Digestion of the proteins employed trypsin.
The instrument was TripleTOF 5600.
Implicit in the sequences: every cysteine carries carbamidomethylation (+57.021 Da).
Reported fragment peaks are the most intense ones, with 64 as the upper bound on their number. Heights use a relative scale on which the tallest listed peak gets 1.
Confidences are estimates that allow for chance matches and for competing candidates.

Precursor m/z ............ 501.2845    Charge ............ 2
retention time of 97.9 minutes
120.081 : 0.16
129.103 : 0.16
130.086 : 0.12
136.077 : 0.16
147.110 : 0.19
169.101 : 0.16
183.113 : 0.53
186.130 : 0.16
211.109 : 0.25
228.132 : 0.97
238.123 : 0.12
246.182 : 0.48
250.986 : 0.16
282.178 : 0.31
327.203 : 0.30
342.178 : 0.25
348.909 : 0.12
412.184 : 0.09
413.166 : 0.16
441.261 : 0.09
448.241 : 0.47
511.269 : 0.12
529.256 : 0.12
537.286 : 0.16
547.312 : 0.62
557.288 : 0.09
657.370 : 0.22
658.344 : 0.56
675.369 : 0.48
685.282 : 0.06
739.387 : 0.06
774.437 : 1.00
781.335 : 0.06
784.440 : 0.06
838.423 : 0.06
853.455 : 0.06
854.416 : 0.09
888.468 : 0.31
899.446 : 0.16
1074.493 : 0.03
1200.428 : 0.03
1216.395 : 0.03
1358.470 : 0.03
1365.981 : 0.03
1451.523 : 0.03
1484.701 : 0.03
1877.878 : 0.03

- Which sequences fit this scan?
  LNVQVSDVK (confidence 0.99)

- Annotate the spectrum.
  y(1)-H2O+ (129.103), y(1)-NH3+ (130.086), b(2)-NH3+ (211.109), b(2)+ (228.132), y(2)+ (246.182), b(3)+ (327.203), int NVQ (342.178), y(4)+ (448.241), y(5)+ (547.312), y(6)-NH3+ (658.344), y(6)+ (675.369), y(7)+ (774.437), b(8)-NH3+ (838.423)

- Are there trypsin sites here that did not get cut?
  It has none.

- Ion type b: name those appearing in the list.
  b2 and b3.